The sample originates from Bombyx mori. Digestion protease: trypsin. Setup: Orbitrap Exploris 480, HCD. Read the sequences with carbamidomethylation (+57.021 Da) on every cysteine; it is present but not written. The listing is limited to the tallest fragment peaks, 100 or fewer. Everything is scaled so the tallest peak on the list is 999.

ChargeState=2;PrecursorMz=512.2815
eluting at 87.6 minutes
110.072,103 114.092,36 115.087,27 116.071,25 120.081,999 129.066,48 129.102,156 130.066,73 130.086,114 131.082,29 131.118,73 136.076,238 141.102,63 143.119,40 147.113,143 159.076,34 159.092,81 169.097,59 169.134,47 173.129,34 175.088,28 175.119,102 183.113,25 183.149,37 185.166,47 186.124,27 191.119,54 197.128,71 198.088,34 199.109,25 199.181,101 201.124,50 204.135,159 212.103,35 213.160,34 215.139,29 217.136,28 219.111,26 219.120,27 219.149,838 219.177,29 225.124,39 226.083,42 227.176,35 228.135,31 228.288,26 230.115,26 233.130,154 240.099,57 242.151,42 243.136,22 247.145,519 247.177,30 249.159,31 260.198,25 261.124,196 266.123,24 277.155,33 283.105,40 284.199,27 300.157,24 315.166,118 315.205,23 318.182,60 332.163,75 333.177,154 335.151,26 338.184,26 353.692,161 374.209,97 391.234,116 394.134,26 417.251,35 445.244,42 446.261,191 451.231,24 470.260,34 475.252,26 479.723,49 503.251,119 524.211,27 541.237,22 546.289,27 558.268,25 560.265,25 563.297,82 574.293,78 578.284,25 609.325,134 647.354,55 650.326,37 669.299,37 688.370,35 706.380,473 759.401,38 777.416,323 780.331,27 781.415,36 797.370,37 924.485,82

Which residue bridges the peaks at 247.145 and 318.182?
For a gap of 71.037, the match is alanine (A), with residue mass 71.037.

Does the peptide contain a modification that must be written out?
No modification to report.

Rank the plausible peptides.
VFAPYLEGK
Confidence: 0.99

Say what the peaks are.
* 120.081 = Imm-F
* 129.102 = y1-H2O
* 130.086 = y1-NH3
* 136.076 = Imm-Y
* 141.102 = int AP-CO
* 147.113 = y1
* 169.097 = int AP
* 186.124 = y2-H2O
* 191.119 = int FA-CO
* 204.135 = y2
* 215.139 = int LE-CO
* 219.111 = int FA
* 219.149 = a2
* 225.124 = int LE-H2O
* 233.130 = int PY-CO
* 243.136 = int LE
* 247.145 = b2
* 249.159 = int YL-CO
* 261.124 = int PY
* 277.155 = int YL
* 300.157 = int LEG
* 315.166 = y3-H2O
* 318.182 = b3
* 332.163 = int APY
* 333.177 = y3
* 353.692 = y6++
* 374.209 = int PYL
* 445.244 = int APYL
* 446.261 = y4
* 503.251 = int PYLE
* 609.325 = y5
* 688.370 = y6-H2O
* 706.380 = y6
* 759.401 = y7-H2O
* 777.416 = y7
* 924.485 = y8

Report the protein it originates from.
Vitellogenin (VG, Q27309), residues 652 to 660; the same sequence is also encoded elsewhere (other genes: 1).

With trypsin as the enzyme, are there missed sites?
The peptide contains none.

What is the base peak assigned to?
The peak at m/z 120.081 comes from Imm-F, that is, the immonium ion of phenylalanine.